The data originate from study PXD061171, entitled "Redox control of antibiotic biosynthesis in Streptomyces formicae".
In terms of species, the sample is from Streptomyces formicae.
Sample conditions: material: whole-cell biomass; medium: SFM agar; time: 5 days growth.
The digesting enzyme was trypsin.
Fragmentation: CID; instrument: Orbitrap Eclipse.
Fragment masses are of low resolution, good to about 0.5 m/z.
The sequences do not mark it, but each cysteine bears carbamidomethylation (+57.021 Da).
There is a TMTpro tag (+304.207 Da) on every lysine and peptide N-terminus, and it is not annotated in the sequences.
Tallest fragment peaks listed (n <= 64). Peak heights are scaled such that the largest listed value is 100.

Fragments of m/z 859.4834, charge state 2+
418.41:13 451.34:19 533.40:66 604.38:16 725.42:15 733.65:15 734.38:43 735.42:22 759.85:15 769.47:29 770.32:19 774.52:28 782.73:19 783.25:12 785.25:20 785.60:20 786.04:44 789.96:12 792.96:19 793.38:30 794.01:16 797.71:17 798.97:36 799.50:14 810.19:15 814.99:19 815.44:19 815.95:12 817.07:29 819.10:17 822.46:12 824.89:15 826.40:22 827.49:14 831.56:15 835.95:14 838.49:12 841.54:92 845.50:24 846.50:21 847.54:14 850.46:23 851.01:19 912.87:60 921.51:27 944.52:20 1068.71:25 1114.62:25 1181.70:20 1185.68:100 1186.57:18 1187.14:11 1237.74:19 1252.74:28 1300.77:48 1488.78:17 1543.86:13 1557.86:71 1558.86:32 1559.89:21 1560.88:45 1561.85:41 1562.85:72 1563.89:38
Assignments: 418.41 [b1]; 533.40 [b2]; 604.38 [b3]; 774.52 [b5]; 850.46 [precursor-H2O++]; 921.51 [b6]; 944.52 [y7]; 1068.71 [b7]; 1114.62 [y9]; 1181.70 [b8]; 1185.68 [y10]; 1186.57 [y10 13C]; 1252.74 [b9]; 1300.77 [y11]; 1543.86 [b11]
First choice: LDAGLFFLAYQR, probability 99%
PTMs: only the fixed ones
Elemental formula: C76[13C]7H125N17[15N]2O20
Calculated mass: 1716.9524 Da
Mass error: -0.1 ppm
Explained intensity: 27%
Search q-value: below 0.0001
Order taken from the database: G4-L5, Y10-Q11